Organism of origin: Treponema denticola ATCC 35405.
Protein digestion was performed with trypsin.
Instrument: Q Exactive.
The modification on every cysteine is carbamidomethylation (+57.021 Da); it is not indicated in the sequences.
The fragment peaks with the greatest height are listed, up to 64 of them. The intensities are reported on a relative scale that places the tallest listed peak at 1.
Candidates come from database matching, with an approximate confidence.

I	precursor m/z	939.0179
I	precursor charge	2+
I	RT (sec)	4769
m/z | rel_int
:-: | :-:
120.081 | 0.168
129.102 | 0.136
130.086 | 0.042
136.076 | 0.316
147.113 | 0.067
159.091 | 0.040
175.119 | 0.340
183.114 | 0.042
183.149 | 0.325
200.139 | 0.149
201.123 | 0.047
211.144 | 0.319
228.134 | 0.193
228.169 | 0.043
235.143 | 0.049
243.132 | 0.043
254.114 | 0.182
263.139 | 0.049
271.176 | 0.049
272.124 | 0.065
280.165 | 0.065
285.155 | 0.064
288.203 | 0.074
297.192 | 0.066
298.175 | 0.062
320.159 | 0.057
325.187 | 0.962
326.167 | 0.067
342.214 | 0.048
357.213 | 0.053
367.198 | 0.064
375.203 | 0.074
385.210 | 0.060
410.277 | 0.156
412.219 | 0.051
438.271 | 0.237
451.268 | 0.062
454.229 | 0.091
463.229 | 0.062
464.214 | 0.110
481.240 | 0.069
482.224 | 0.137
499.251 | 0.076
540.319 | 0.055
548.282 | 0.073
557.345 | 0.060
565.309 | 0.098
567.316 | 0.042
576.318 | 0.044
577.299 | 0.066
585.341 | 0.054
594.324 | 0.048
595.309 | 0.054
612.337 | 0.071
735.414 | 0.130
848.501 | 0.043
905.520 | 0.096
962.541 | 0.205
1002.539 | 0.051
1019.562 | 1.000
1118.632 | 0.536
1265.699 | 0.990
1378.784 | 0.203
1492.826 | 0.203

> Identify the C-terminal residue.
Arginine, written R.

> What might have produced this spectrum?
SSPLNIFVGGGLGINYIR
Match confidence: 99%

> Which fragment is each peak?
y1+ 175.119
y2+ 288.203
y3+ 451.268
y4+ 565.309
y6+ 735.414
y7+ 848.501
y8+ 905.520
y9+ 962.541
y10+ 1019.562
y11+ 1118.632
y12+ 1265.699
y13+ 1378.784
y14+ 1492.826
b3+ 272.124
b4+ 385.210
b5+ 499.251
b6+ 612.337
y2-NH3+ 271.176
y4-NH3+ 548.282
y10-NH3+ 1002.539
b3-H2O+ 254.114
b4-H2O+ 367.198
b5-H2O+ 481.240
b5-NH3+ 482.224
b6-H2O+ 594.324
b6-NH3+ 595.309
a4+ 357.213
int(PL-CO) 183.149
int(LN-CO) 200.139
int(PL) 211.144
int(LN) 228.134
int(SPL-H2O) 280.165
int(GIN) 285.155
int(SPL) 298.175
int(PLN) 325.187
int(NIF) 375.203
int(SPLN) 412.219
int(PLNI) 438.271
int(PLNIF) 585.341
imm. F 120.081
imm. Y 136.076

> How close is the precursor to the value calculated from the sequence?
By calculation the m/z is 939.0176, which means an error of +0.3 ppm.

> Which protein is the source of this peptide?
Outer membrane protein beta-barrel domain-containing protein (TDE_2674, Q73JA1), residues 141 to 158.

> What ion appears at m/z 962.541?
mz=962.541; ion=y9+; description=the last 9 residues (GGLGINYIR), charge 1+